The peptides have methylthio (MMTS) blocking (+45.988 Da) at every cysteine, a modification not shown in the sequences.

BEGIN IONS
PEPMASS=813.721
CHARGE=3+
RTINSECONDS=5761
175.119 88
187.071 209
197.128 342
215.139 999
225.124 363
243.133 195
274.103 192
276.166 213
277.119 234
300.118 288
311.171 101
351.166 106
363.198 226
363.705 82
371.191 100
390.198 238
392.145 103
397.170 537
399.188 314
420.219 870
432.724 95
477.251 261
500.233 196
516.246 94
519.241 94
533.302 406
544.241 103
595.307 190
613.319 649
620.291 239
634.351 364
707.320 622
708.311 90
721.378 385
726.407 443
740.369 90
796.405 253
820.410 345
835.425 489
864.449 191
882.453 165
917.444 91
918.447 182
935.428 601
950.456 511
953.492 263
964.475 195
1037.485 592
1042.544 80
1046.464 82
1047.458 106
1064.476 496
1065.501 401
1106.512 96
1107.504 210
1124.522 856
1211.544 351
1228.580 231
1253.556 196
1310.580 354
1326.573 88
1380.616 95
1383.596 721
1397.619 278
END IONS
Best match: TPTEALISSAASGESSDNSTLGSTR (very high)
PTMs: none; Share of listed intensity explained: 55%; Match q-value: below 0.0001; Protein: PH domain-containing protein YHR131C (YHR131C, P38835); Protein positions: 398-422; Residues whose order the peaks leave open: T1-A5, S8-A11
Fragment matches: 175.12 [y(1)]; 187.07 [internal-GE]; 197.13 [internal-TL-H2O]; 215.14 [internal-TL]; 274.10 [internal-SGE]; 276.17 [y(2)]; 363.20 [y(3)]; 399.19 [internal-PTEA]; 420.22 [y(4)]; 500.23 [b(5)]; 519.24 [y(10)(2+)]; 533.30 [y(5)]; 595.31 [b(6)-H2O]; 613.32 [b(6)]; 634.35 [y(6)]; 721.38 [y(7)]; 726.41 [b(7)]; 835.43 [y(8)]; 882.45 [b(9)-H2O]; 950.46 [y(9)]; 953.49 [b(10)-H2O]; 1037.49 [y(10)]; 1042.54 [b(11)]; 1106.51 [y(11)-H2O]; 1107.50 [y(11)-NH3]; 1124.52 [y(11)]; 1253.56 [y(12)]; 1310.58 [y(13)]; 1397.62 [y(14)]

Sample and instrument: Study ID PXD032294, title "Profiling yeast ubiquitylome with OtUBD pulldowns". The sample was taken from Saccharomyces cerevisiae. Sample details: material: whole cell lysate, affinity pulldown eluate; medium: YPD; time: mid-exponential phase. The enzyme used for digestion was trypsin. Acquisition was done on Q Exactive.